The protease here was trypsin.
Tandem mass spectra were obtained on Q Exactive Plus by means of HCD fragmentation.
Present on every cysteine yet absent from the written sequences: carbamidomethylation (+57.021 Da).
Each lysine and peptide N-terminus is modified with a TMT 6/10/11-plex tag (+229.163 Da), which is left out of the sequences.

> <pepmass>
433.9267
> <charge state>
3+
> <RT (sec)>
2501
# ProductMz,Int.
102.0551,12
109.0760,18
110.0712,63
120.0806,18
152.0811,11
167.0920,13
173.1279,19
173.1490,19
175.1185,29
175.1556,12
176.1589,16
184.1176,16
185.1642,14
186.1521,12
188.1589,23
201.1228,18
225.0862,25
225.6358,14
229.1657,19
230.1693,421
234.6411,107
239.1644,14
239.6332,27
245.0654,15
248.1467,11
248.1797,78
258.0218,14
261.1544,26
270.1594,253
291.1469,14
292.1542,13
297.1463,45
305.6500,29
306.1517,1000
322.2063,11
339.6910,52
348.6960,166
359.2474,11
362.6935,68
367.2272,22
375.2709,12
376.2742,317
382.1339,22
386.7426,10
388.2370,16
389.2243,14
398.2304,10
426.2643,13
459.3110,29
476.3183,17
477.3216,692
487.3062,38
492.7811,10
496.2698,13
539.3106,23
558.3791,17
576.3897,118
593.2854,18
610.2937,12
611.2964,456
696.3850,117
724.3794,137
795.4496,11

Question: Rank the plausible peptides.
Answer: HESLVEK (fairly high)

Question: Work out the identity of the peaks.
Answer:
  230.17 cleaved tag
  376.27 y1
  348.70 b4^2+
  696.39 b4
  110.07 immonium H
  339.69 b4-H2O^2+
  487.31 y2-H2O
  239.63 b2-H2O^2+
  367.23 b1
  184.12 b1^2+
  389.22 b5-H2O^2+
  292.15 b3^2+
  496.27 b2
  102.06 immonium E
  359.25 y1-NH3
  795.45 b5
  398.23 b5^2+